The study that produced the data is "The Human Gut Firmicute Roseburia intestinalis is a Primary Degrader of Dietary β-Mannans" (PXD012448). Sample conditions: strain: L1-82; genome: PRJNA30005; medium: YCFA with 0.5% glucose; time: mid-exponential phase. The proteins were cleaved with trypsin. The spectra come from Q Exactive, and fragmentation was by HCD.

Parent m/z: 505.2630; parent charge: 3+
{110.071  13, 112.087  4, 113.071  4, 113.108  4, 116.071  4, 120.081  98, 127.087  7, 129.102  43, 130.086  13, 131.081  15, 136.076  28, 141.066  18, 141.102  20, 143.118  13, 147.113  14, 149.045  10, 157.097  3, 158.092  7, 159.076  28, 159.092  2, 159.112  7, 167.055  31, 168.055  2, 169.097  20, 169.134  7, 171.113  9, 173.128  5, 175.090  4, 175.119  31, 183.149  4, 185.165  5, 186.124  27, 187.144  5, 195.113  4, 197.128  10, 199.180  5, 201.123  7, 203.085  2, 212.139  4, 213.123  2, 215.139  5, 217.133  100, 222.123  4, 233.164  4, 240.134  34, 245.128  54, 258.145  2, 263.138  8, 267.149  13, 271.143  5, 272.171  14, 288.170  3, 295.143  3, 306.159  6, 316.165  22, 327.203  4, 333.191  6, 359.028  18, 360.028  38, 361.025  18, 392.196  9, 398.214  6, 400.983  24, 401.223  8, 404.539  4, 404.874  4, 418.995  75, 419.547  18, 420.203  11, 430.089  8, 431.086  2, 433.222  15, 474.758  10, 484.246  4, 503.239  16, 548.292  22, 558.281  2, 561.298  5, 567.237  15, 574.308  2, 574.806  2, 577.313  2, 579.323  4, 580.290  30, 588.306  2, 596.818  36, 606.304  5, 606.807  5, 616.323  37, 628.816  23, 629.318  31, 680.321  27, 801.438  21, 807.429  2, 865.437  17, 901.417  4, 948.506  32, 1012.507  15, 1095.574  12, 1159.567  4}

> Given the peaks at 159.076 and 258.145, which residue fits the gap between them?
The gap is 99.069, which matches valine (V), residue mass 99.068.

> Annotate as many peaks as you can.
y1 +R = 175.119, y2 +M = 306.159, y3 +N = 420.203, y4 +M(+15.99) = 567.237, y5 +L = 680.321, y6 +K(+57.02) = 865.437, y6++ = 433.222, y7 +F = 1012.507, y8 +F = 1159.567, y8++ = 580.290, y9++ +P = 628.816, y9+++ = 419.547, b2 +AS = 159.076, b3 +V = 258.145, y1-NH3 = 158.092, y4-CH4SO = 503.239, y5-CH4SO = 616.323, y6-CH4SO = 801.438, y6-CH4SO++ = 401.223, y7-CH4SO = 948.506, y8-CH4SO = 1095.574, y8-CH4SO++ = 548.292, y9-CH4SO++ = 596.818, b2-H2O = 141.066, b3-H2O = 240.134, a2 = 131.081, internal PFF = 392.196, internal PFFK(+57.02) = 577.313, R-NH3 immonium = 112.087, F immonium = 120.081, y9++ isotope = 629.318

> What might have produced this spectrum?
ASVPFFK(+57.02)LM(+15.99)NMR, very likely, 90%